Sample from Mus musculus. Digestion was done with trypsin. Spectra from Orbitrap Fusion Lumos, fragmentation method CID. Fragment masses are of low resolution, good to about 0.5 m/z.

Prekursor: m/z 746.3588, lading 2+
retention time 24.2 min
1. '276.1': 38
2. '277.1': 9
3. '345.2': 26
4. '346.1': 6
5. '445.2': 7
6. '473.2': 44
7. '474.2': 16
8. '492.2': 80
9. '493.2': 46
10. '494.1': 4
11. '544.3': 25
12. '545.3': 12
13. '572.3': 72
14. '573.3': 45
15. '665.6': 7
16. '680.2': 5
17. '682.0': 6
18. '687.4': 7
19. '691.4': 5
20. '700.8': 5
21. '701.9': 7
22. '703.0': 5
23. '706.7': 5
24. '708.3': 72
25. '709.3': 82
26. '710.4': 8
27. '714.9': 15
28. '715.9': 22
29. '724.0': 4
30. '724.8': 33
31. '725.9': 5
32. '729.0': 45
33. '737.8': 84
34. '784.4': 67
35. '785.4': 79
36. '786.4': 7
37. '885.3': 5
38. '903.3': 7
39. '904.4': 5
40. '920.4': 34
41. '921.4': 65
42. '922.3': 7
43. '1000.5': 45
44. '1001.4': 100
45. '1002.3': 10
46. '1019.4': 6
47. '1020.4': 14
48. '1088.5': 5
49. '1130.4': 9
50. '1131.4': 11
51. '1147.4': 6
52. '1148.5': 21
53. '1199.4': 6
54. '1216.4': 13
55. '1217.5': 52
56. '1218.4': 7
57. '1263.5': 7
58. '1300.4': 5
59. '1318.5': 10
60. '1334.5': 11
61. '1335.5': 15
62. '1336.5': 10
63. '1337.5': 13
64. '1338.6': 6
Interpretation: [+229.1629]-DQVPDTDSETR
Match confidence: 99%
Modifications: a TMT 6/10/11-plex tag on the N-terminus
Formula: C57[13C]4H99N16[15N]O26
Theoretical neutral mass: 1490.7052 Da
Error: -1.4 ppm
Intensity explained: 38%
Organism: Mus musculus
Order not shown by the fragments: P4-D5, S8-E9, T10-R11
Labelled peaks: 276.1 is y2; 492.2 is y4; 708.3 is y6; 920.4 is y8; 1019.4 is y9; 1147.4 is y10; 345.2 is b1; 473.2 is b2; 572.3 is b3; 784.4 is b5; 885.3 is b6; 1000.5 is b7; 1216.4 is b9; 691.4 is y6-NH3; 903.3 is y8-NH3; 1130.4 is y10-NH3; 1199.4 is b9-NH3; 1300.4 is b10-NH3; 445.2 is a2; 544.3 is a3; 904.4 is y8-NH3 13C